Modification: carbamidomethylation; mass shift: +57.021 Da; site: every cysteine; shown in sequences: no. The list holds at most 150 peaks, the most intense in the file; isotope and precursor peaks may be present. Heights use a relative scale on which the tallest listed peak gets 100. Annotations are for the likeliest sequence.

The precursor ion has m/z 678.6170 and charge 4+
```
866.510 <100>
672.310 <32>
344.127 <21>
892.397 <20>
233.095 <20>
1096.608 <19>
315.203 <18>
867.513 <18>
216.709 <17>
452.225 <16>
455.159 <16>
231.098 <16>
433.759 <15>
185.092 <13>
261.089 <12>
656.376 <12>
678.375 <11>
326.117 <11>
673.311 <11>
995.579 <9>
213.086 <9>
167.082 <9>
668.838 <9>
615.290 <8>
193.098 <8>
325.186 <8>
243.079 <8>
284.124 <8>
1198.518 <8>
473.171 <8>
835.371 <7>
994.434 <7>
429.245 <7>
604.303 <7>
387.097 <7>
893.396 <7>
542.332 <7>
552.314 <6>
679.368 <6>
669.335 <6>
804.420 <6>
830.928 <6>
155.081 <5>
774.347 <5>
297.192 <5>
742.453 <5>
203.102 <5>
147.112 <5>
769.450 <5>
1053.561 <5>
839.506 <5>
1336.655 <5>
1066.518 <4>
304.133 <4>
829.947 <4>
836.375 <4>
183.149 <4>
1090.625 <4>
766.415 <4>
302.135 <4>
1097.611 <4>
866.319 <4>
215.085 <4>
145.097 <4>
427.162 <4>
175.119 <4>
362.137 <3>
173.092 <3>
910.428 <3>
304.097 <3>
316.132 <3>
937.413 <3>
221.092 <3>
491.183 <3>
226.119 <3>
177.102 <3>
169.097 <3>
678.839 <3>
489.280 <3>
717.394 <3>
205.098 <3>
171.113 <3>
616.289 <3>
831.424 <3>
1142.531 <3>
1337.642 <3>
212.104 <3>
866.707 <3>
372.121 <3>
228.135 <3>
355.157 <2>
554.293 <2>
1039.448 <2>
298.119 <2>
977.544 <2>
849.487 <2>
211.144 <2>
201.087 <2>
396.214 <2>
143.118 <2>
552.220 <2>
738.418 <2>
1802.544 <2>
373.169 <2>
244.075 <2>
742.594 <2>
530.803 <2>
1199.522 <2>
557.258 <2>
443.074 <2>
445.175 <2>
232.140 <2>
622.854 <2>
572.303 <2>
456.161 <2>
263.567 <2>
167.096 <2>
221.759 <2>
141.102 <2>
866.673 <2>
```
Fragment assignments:
- a2, 143.118
- y1, 147.112
- b2, 171.113
- y13++, 622.854
- a7, 738.418
- y7, 742.453
- b7, 766.415
- y17++, 829.947
- y8, 839.506
- b10, 1053.561
- y11, 1090.625
Top candidate: VADRLPNLSSPSTEGPPGPPPGTALRK (probable, 90%)
PTMs: none
Calculated mass: 2710.4402 Da
Matched intensity: 5%
Protein match: Target of myb1 membrane trafficking protein (TOM1, A0A3Q1MAL1)
Position in protein: 471-497
Taxon: Bos taurus
Stretches of unproven order: V1-A2, D3-N7, L8-S10, P11-E14, G15-P16, P17-P19, P21-R26
Apparently also in the isolation window: YDNRPGAYGFGYGYGYGR/3 at m/z 678.30, with y1 175.119, y2 232.140, y4 452.225, y6 672.310, b7 774.347, y7 835.371, b8 937.413, b9 994.434, b11 1198.518

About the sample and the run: Sample from Bos taurus. Recorded for this sample: material: anterior pituitary; treatment: high plane of nutrition; time: 21 weeks of age. The peptides result from digestion with trypsin. Instrument = Q Exactive HF; fragmentation = HCD.